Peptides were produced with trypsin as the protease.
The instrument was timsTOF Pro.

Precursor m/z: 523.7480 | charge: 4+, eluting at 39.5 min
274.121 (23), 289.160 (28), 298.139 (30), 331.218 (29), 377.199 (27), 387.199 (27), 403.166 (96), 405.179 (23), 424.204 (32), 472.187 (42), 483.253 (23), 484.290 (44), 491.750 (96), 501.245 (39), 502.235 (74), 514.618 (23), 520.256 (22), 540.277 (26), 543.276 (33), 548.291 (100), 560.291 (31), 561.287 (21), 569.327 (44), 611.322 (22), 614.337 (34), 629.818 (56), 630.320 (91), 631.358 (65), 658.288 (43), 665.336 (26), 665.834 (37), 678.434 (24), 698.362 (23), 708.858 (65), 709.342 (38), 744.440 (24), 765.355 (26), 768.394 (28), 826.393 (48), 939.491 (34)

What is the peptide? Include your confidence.
VC(+71.04)EVC(+71.04)SAYLGLHDNDRR, 99%

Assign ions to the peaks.
274.121: b2; 331.218: y2; 403.166: b3; 491.750: y8 2+; 502.235: b4; 548.291: y9 2+; 560.291: y4; 629.818: y10 2+; 658.288: y5-NH3; 665.336: y11 2+; 665.834: y11 2+ iso1; 708.858: y12 2+; 709.342: b12 2+

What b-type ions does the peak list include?
b2, b3, b4 and b12.